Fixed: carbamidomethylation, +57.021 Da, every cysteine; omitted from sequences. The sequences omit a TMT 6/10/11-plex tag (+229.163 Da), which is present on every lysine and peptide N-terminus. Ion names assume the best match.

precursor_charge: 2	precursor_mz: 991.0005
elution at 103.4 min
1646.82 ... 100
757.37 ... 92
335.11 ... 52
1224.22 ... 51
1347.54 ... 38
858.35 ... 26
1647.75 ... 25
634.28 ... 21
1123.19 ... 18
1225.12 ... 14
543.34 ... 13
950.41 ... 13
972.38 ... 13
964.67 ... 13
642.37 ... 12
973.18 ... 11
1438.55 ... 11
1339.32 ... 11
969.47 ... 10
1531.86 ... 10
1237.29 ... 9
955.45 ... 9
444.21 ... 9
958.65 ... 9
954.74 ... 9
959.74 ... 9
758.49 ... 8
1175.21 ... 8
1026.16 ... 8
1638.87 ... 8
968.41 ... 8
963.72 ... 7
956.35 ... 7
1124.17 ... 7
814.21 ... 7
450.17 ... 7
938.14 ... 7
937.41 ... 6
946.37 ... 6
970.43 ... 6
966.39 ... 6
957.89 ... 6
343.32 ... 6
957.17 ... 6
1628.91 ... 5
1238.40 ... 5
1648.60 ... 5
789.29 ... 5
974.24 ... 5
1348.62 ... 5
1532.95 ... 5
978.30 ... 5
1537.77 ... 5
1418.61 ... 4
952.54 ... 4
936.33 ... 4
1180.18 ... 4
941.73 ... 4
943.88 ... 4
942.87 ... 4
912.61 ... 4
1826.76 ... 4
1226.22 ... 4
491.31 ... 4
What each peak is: 335.11 y2, 343.32 b1, 444.21 b2, 450.17 y3, 543.34 b3, 634.28 y5, 642.37 b4, 757.37 b5, 758.49 b5+i, 789.29 y7-NH3, 858.35 b6, 937.41 b7-H2O, 955.45 b7, 969.47 y8, 970.43 y8+i, 1026.16 y9, 1123.19 y10, 1124.17 y10+i, 1224.22 y11, 1225.12 y11+i, 1339.32 y12, 1347.54 b11, 1348.62 b11+i, 1418.61 b12, 1438.55 y13, 1531.86 b13, 1532.95 b13+i, 1537.77 y14, 1628.91 b14-H2O, 1646.82 b14, 1647.75 b14+i
Best match: LTVVDTPGYGDAIN[Deamidated]CR
Chance of being right: 99%
PTMs: deamidation on N14
Intensity explained: 73%
Neutral mass: 1979.986 Da
Stretches of unproven order: Y9-D11, C15-R16

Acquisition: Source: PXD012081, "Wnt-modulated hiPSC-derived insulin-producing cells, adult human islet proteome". Material from Homo sapiens was analysed. Sample details: run type: fraction series; material: hiPSC-derived pancreatic endocrine cells and adult pancreatic islets (mixed in TMT pool); extract: basic pH reversed-phase peptide fraction. Enzyme used for proteolysis: trypsin. Note that the data were acquired on Orbitrap Fusion with CID fragmentation. Fragment m/z values are accurate only to about 0.5.